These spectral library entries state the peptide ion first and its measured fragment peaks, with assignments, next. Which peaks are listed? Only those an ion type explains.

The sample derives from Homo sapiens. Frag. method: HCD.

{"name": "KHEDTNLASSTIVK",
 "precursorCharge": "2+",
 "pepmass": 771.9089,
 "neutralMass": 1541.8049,
 "peak_mz": [110.07, 129.10, 130.09, 147.11, 246.18, 249.14, 266.16, 267.11, 359.27, 377.20, 382.14, 395.20, 455.23, 498.75, 499.25, 510.23, 533.26, 547.35, 583.78, 592.78, 634.38, 640.32, 649.33, 698.86, 705.42, 707.86, 762.91, 763.40, 818.50, 838.42, 909.45, 932.54, 1033.58, 1148.62, 1166.56, 1184.56, 1269.64, 1277.66, 1279.64, 1280.63, 1297.63, 1396.69, 1414.73],
 "RelativeIntensity": [16, 23, 10, 23, 24, 3, 21, 9, 8, 7, 3, 6, 3, 6, 7, 9, 7, 3, 22, 3, 11, 9, 3, 8, 11, 100, 17, 18, 5, 6, 7, 3, 12, 23, 8, 9, 3, 44, 10, 3, 12, 10, 7],
 "annotation": ["imm H", "y1-H2O+", "y1-NH3+", "y1+", "y2+", "b2-NH3+", "b2+", "internal HE", "y3+", "b3-H2O+", "internal HED", "b3+", "b8++", "b9++", "b9++ isotope", "b4+", "b10-H2O++", "y5+", "b11-H2O++", "b11++", "y6+", "b12-H2O++", "b12++", "b13++", "y7+", "y13++", "precursor-H2O++", "precursor-NH3++", "y8+", "b7+", "b8+", "y9+", "y10+", "y11+", "b11-H2O+", "b11+", "a12+", "y12+", "b12-H2O+", "b12-NH3+", "b12+", "b13+", "y13+"]}
Confidence: 99%